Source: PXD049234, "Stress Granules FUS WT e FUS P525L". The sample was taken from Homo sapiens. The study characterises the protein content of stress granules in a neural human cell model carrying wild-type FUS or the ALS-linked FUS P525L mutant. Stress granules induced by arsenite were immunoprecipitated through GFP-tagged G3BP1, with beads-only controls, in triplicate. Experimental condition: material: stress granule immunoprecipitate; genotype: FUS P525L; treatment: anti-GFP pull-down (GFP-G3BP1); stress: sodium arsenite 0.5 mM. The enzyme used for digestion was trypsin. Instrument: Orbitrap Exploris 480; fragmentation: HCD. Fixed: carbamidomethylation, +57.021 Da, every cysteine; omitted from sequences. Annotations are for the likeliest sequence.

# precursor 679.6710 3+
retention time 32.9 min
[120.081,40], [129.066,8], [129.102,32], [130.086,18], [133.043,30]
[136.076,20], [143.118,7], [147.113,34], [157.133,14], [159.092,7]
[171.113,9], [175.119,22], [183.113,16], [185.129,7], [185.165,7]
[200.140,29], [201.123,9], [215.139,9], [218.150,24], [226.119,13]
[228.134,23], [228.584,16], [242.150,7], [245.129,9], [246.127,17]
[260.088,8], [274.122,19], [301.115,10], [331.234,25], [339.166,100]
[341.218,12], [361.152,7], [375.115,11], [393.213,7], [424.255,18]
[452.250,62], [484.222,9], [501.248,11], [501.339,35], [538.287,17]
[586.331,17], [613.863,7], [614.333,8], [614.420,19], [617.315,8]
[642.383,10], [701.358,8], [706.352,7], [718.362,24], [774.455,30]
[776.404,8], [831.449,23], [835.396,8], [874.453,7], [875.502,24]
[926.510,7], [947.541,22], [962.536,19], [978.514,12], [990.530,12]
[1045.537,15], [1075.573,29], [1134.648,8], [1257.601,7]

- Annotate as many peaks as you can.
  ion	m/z
y1 +K	147.113
y2 +A	218.150
y3 +L	331.234
y5 +GI	501.339
y6 +I	614.420
y7 +C	774.455
y8 +T	875.502
y9 +S	962.536
b2 +QV	228.134
b3 +I	341.218
b4 +C	501.248
b5 +L	614.333
y1-H2O	129.102
y1-NH3	130.086
y2-NH3	201.123
b4-NH3	484.222
a2	200.140
int(SGD)	260.088
int(CLS)	361.152
int(SGDD)	375.115
imm C(cam)	133.043

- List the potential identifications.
  QVICLSGDDSSTCIGILAK [0.99]

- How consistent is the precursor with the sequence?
  With a calculated m/z of 679.6712, the error comes to -0.3 ppm.